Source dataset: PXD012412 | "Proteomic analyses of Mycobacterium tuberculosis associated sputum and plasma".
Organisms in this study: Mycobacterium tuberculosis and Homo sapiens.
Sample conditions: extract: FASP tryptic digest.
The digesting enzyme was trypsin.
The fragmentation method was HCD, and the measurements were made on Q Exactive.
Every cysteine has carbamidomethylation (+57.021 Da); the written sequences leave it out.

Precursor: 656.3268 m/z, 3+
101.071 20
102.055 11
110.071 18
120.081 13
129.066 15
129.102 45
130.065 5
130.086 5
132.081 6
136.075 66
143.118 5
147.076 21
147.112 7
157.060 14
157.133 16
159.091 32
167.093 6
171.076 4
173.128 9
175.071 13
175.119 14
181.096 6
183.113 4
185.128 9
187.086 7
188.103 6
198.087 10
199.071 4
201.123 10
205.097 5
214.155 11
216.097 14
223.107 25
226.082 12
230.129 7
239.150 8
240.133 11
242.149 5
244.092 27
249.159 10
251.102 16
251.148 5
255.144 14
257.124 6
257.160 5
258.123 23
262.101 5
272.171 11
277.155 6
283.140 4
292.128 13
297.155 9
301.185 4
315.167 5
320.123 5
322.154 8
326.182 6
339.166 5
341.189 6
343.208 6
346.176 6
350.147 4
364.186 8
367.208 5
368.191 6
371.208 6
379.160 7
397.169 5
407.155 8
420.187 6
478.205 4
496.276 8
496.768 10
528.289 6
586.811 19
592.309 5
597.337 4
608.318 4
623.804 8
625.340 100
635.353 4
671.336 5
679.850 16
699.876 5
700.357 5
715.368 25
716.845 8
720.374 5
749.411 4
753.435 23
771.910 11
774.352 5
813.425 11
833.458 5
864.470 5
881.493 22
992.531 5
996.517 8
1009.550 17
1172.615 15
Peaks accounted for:
175.119 → y1 +R
272.171 → y2 +P
343.208 → y3 +A
528.289 → y5 +GQ
625.340 → y6 +P
753.435 → y7 +K
881.493 → y8 +Q
1009.550 → y9 +Q
1172.615 → y10 +Y
586.811 → y10++
679.850 → y11++ +W
715.368 → y12++ +A
771.910 → y13++ +L
175.071 → b2 +SS
262.101 → b3 +S
255.144 → y2-NH3
326.182 → y3-NH3
608.318 → y6-NH3
864.470 → y8-NH3
992.531 → y9-NH3
496.768 → y9-NH3++
671.336 → y11-NH3++
157.060 → b2-H2O
244.092 → b3-H2O
407.155 → b4-H2O
147.076 → a2
157.133 → internal LA-CO
185.128 → internal LA
223.107 → internal SY-CO
230.129 → internal AW-CO
249.159 → internal YL-CO
251.102 → internal SY
257.124 → internal QQ
257.160 → internal QK
258.123 → internal AW
277.155 → internal YL
283.140 → internal PGQ
292.128 → internal YQ
297.155 → internal QAP
322.154 → internal WY-CO
346.176 → internal SYL-H2O
350.147 → internal WY
364.186 → internal SYL
371.208 → internal LAW
420.187 → internal YQQ
478.205 → internal WYQ
101.071 → immonium Q
136.075 → immonium Y
159.091 → immonium W
Putative peptide: SSSYLAWYQQKPGQAPR (prob. 99%)
Modifications: none | Formula: C89H131N25O26 | Theoretical neutral mass: 1965.9697 Da | Error: -5.7 ppm | Matched intensity: 65% | Source protein: Immunoglobulin kappa variable 3-20 (IGKV3-20, P01619) | Taxon: Homo sapiens | Stretches of unproven order: G13-Q14